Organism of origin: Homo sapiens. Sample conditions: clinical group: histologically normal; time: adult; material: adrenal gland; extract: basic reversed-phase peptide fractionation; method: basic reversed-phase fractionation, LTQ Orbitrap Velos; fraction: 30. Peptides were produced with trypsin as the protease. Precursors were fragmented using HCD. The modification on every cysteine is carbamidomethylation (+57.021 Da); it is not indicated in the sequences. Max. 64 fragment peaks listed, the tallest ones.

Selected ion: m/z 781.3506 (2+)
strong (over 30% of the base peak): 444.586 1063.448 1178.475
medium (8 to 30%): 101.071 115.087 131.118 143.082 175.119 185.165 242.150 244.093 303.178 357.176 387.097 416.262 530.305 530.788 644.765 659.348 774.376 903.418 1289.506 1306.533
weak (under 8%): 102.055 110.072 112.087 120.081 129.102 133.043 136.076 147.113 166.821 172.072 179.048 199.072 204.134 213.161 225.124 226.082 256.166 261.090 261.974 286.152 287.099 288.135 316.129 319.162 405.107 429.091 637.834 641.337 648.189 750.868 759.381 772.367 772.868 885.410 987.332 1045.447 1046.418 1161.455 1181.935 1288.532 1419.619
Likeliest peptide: [+43.0058]-VIQDCEDENIQR
Assignment confidence: 99%
Could also be: nothing close
PTMs: carbamylation on the N-terminus; Calculated mass: 1560.6838 Da; Precursor mass error: +1.8 ppm; Explained intensity: 64%; Backbone bonds with an ion: 11 of 11; Protein's organism: Homo sapiens; Neutral mass: 1560.687 Da; Residues whose order the peaks leave open: none
Fragment matches: y9 (1178.48), y8 (1063.45), y1 (175.12), a1 (115.09), b1 (143.08), y6 (774.38), y5 (659.35), y7 (903.42), y10 (1306.53), y4 (530.31), y10-H2O++ (644.77), y2 (303.18), y10-NH3 (1289.51), internal IQ (242.15), internal QD (244.09), Q immonium (101.07), internal IQD (357.18), internal DCE-H2O (387.10), y3 (416.26), b2 (256.17), internal DCE (405.11), C(cam) immonium (133.04), y2-NH3 (286.15), y5-H2O (641.34), y9-NH3 (1161.46), E immonium (102.06), y10-H2O (1288.53), y11 (1419.62), y7-H2O (885.41), y8-H2O (1045.45), y8-NH3 (1046.42), R-NH3 immonium (112.09)